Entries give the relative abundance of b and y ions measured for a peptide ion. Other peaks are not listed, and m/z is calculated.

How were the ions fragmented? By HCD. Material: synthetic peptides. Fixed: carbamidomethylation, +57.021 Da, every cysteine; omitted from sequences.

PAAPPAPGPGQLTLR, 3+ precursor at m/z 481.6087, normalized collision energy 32
169.097(10) = b2;175.119(100) = y1;240.134(6) = b3;288.203(7) = y2;
337.187(21) = b4;389.251(9) = y3;392.737(26) = y7++;421.248(3) = y8++;
434.240(7) = b5;469.775(28) = y9++;502.335(14) = y4;505.277(42) = b6;
602.330(88) = b7;630.393(6) = y5;659.351(21) = b8;673.383(3) = y14++;
687.415(8) = y6;756.404(2) = b9;784.468(23) = y7;841.489(28) = y8;
938.542(5) = y9

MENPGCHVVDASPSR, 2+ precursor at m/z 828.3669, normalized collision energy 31
175.119(41) = y1;261.090(18) = b2;262.151(2) = y2;359.204(14) = y3;
375.133(18) = b3;446.236(8) = y4;484.251(20) = y9++;517.273(52) = y5;
592.777(16) = y11++;632.300(18) = y6;641.304(100) = y12++;698.325(21) = y13++;
731.368(32) = y7;762.847(1) = y14++;826.297(1) = b7;830.437(41) = y8;
925.365(10) = b8;967.496(12) = y9;1024.434(3) = b9;1139.461(10) = b10;
1184.548(8) = y11;1281.600(17) = y12;1297.530(7) = b12;1395.643(5) = y13;
1524.686(2) = y14

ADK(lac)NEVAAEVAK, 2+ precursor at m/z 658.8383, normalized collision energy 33
147.113(18) = y1;187.071(28) = b2;218.150(42) = y2;317.218(33) = y3;
344.205(1) = y7++;387.187(61) = b3;400.693(1) = b7++;446.261(24) = y4;
501.230(10) = b4;517.298(41) = y5;565.806(11) = y10++;588.335(100) = y6;
623.320(1) = y11++;630.273(19) = b5;687.404(78) = y7;729.341(3) = b6;
800.378(3) = b7;816.446(63) = y8;871.416(1) = b8;930.489(96) = y9;
1000.458(2) = b9;1099.527(2) = b10;1130.605(11) = y10;1245.632(1) = y11

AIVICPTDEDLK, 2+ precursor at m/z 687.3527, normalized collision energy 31
147.113(15) = y1;185.128(100) = b2;260.197(16) = y2;284.197(76) = b3;
375.224(7) = y3;397.281(11) = b4;409.201(8) = y7++;489.216(17) = y8++;
504.266(8) = y4;545.758(1) = y9++;557.312(6) = b5;595.292(3) = y10++;
619.293(3) = y5;654.364(3) = b6;720.341(4) = y6;817.394(89) = y7;
977.424(71) = y8;1090.509(24) = y9;1189.577(20) = y10;1302.661(1) = y11

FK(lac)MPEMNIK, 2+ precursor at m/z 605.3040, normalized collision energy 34
147.113(10) = y1;260.197(6) = y2;348.192(79) = b2;366.191(5) = y6++;
374.240(13) = y3;479.232(13) = b3;505.280(23) = y4;531.770(1) = y8++;
634.323(7) = y5;705.328(3) = b5;731.376(100) = y6;862.416(72) = y7;
1062.532(6) = y8

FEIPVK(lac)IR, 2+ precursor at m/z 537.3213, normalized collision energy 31
175.119(7) = y1;277.118(80) = b2;288.203(3) = y2;294.197(1) = y4++;
342.724(31) = y5++;390.202(3) = b3;393.723(1) = b6++;399.266(5) = y6++;
487.255(1) = b4;488.319(7) = y3;586.324(1) = b5;587.388(7) = y4;
684.440(100) = y5;797.524(20) = y6;926.567(3) = y7

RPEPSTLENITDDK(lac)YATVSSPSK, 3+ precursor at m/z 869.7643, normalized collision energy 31
147.113(83) = y1;234.145(30) = y2;331.198(88) = y3;383.204(38) = b3;
391.214(37) = b7++;418.230(18) = y4;455.735(5) = b8++;480.257(2) = b4;
505.262(86) = y5;512.757(14) = b9++;567.289(8) = b5;569.299(39) = b10++;
604.330(18) = y6;619.822(10) = b11++;668.336(30) = b6;735.852(2) = y13++;
776.415(55) = y8;781.420(51) = b7;834.907(6) = b14++;910.463(81) = b8;
916.439(12) = b15++;939.478(42) = y9;951.958(6) = b16++;970.478(3) = y17++;
1002.481(4) = b17++;1024.506(100) = b9;1137.590(21) = b10;1139.594(12) = y10;
1177.566(10) = y21++;1254.621(5) = y11;1353.664(2) = b12;1369.648(25) = y12;
1468.691(12) = b13;1470.696(26) = y13

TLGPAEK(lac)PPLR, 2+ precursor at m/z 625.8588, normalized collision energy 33
175.119(9) = y1;215.139(17) = b2;272.160(6) = b3;288.203(1) = y2;
341.716(1) = y5++;385.256(5) = y3;406.237(1) = y6++;440.250(1) = b5;
441.756(2) = y7++;482.309(100) = y4;490.282(45) = y8++;518.793(17) = y9++;
575.335(1) = y10++;682.425(45) = y5;769.409(1) = b7;811.467(43) = y6;
882.504(42) = y7;979.557(28) = y8;1036.579(87) = y9;1149.663(1) = y10

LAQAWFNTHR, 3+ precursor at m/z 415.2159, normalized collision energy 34
156.593(1) = y2++;175.119(59) = y1;185.128(17) = b2;207.116(2) = y3++;
264.138(3) = y4++;312.178(23) = y2;313.187(7) = b3;337.672(7) = y5++;
384.224(6) = b4;413.226(30) = y3;430.712(2) = y6++;466.230(2) = y7++;
527.268(64) = y4;674.337(100) = y5;860.416(56) = y6;931.453(47) = y7;
932.462(25) = b8

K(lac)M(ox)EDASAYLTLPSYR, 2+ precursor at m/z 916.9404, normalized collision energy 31
175.119(100) = y1;348.159(11) = b2;425.214(3) = y3;425.245(1) = y7++;
477.201(4) = b3;522.267(29) = y4;592.228(6) = b4;635.351(7) = y5;
736.399(2) = y6;849.483(7) = y7;1012.546(9) = y8;1083.583(4) = y9;
1170.615(5) = y10;1198.530(1) = b10;1241.652(10) = y11;1311.614(1) = b11;
1356.679(2) = y12;1485.722(9) = y13

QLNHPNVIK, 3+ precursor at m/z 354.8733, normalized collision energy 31
147.113(50) = y1;180.136(1) = y3++;242.150(1) = b2;260.197(42) = y2;
285.684(9) = y5++;352.677(1) = b6++;354.214(100) = y6++;356.193(1) = b3;
359.265(1) = y3;411.235(5) = y7++;458.754(1) = b8++;467.777(1) = y8++;
473.308(1) = y4;493.252(1) = b4;570.361(6) = y5;707.420(1) = y6;
803.416(1) = b7